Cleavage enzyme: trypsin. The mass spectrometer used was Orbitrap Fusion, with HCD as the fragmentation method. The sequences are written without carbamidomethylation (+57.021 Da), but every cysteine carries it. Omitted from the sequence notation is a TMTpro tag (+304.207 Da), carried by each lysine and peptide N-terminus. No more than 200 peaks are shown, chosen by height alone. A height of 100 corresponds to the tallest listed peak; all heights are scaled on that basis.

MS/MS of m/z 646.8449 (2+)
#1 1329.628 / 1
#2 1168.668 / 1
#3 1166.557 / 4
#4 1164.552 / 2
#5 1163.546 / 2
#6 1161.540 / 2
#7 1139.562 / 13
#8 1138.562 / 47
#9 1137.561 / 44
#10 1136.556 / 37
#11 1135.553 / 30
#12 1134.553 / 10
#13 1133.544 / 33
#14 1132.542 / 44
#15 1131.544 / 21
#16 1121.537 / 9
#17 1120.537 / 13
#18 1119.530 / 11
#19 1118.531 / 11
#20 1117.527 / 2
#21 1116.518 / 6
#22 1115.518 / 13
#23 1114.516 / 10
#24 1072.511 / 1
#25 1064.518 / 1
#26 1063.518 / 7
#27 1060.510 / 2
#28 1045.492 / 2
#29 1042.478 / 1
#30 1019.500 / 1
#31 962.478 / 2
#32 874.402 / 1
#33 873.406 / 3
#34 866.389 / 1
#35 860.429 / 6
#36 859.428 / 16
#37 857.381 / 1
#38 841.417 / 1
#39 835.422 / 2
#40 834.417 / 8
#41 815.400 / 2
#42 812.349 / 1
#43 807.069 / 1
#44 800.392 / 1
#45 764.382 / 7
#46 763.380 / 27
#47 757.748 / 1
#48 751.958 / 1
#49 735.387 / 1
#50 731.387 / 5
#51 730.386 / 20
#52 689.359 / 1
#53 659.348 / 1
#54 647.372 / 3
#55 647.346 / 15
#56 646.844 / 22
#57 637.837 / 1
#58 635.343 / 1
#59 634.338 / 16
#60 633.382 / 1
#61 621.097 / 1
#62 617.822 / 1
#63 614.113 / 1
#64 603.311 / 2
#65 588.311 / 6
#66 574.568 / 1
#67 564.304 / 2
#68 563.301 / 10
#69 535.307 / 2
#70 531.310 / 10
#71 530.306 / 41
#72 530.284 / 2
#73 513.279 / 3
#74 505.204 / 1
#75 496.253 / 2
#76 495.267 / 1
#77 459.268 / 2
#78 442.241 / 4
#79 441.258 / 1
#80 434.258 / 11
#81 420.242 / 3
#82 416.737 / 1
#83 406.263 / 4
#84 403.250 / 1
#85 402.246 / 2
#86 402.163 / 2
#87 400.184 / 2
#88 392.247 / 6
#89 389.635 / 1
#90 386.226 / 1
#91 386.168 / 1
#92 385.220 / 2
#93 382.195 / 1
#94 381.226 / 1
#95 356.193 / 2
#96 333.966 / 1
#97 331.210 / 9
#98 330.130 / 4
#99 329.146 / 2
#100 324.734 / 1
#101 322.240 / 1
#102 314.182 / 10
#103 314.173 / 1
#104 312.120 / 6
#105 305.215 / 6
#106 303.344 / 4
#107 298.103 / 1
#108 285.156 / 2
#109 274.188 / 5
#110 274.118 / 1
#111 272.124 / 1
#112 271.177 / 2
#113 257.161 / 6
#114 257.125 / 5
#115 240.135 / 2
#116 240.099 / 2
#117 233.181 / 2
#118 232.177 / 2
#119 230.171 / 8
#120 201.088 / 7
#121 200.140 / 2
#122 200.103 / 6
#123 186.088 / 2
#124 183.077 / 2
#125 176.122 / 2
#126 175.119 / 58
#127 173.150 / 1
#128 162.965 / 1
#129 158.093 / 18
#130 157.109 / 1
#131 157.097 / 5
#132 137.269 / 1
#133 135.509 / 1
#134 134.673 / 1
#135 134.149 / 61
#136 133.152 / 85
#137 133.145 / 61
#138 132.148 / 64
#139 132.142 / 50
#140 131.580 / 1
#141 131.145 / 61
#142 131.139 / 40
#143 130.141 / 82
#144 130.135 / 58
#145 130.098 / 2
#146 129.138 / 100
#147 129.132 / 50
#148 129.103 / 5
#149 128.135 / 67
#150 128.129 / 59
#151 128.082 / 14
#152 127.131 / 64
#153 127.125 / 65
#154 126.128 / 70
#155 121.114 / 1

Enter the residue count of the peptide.
It has 9 residues.

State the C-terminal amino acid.
Arginine, i.e. R.

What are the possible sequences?
EEAEAQGVR (near certain)

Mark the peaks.
| m/z | ion |
|---|---|
| 126.13 | reporter ion |
| 127.13 | reporter ion |
| 127.13 | reporter ion |
| 128.13 | reporter ion |
| 128.14 | reporter ion |
| 129.13 | reporter ion |
| 129.14 | reporter ion |
| 130.14 | reporter ion |
| 130.14 | reporter ion |
| 131.14 | reporter ion |
| 131.15 | reporter ion |
| 132.14 | reporter ion |
| 132.15 | reporter ion |
| 133.15 | reporter ion |
| 133.15 | reporter ion |
| 134.15 | reporter ion |
| 157.11 | y1-H2O |
| 158.09 | y1-NH3 |
| 175.12 | y1 |
| 176.12 | y1 13C |
| 257.13 | int. AQG |
| 257.16 | y2-NH3 |
| 272.12 | int. AEA |
| 274.19 | y2 |
| 285.16 | int. QGV |
| 305.22 | whole tag |
| 312.12 | int. EAE-H2O |
| 314.18 | y3-NH3 |
| 329.15 | int. EAQ |
| 330.13 | int. EAE |
| 331.21 | y3 |
| 356.19 | int. AQGV |
| 386.17 | int. EAQG |
| 400.18 | int. AEAQ |
| 406.26 | a1 |
| 434.26 | b1 |
| 441.26 | y4-H2O |
| 442.24 | y4-NH3 |
| 459.27 | y4 |
| 513.28 | y5-NH3 |
| 530.31 | y5 |
| 531.31 | y5 13C |
| 535.31 | a2 |
| 563.30 | b2 |
| 564.30 | b2 13C |
| 634.34 | b3 |
| 635.34 | b3 13C |
| 637.84 | p-H2O++ |
| 646.84 | p++ |
| 647.35 | p++ 13C |
| 659.35 | y6 |
| 730.39 | y7 |
| 731.39 | y7 13C |
| 735.39 | a4 |
| 763.38 | b4 |
| 764.38 | b4 13C |
| 834.42 | b5 |
| 835.42 | b5 13C |
| 841.42 | y8-H2O |
| 859.43 | y8 |
| 860.43 | y8 13C |
| 962.48 | b6 |
| 1019.50 | b7 |

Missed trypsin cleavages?
None.